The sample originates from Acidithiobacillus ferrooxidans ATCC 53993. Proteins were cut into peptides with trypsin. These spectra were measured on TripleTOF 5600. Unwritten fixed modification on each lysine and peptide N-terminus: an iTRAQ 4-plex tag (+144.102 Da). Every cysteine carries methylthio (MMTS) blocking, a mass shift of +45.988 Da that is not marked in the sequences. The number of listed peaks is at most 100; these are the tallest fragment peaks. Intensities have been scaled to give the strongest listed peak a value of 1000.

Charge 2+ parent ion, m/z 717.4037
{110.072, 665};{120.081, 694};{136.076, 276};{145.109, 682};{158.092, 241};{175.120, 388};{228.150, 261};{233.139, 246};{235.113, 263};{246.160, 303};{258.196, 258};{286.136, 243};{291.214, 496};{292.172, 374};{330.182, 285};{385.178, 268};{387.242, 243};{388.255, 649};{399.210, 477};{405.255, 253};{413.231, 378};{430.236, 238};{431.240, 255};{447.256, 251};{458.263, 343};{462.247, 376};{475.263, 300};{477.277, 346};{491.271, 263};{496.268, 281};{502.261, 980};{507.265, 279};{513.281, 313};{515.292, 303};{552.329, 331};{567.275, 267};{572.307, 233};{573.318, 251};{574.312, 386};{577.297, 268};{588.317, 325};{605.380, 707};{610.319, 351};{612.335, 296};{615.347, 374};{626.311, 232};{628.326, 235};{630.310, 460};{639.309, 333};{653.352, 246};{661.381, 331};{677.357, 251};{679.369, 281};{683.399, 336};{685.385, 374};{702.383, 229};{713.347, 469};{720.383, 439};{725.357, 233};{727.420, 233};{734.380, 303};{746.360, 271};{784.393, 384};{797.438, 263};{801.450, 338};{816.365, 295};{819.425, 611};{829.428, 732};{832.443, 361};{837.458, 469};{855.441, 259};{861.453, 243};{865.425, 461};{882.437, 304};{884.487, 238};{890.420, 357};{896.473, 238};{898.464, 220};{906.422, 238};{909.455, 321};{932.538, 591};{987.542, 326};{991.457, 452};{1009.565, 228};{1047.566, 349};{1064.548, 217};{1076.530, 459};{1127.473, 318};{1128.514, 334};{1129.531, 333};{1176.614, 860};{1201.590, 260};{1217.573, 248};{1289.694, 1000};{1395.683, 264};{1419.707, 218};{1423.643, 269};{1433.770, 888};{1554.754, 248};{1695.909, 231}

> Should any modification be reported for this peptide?
No modification to report.

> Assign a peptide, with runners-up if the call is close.
IEDLVDFIVAR
Confidence: 99%

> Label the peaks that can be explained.
175.120 → y1+
246.160 → y2+
605.380 → y5+
932.538 → y8+
1047.566 → y9+
1176.614 → y10+
258.196 → b1+
387.242 → b2+
502.261 → b3+
615.347 → b4+
829.428 → b6+
158.092 → y1-NH3+
702.383 → y6-H2O+
801.450 → y7-H2O+
458.263 → y8-NH3++
515.292 → y9-H2O++
120.081 → immonium F
145.109 → whole tag

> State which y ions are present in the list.
y1, y2, y5, y8, y9 and y10.

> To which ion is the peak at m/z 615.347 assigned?
The ion b4+ gives the peak at m/z 615.347; it corresponds to the first 4 residues (IEDL), charge 1+.

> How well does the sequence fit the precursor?
The mass error is -8.3 ppm, as the calculated m/z is 717.4097.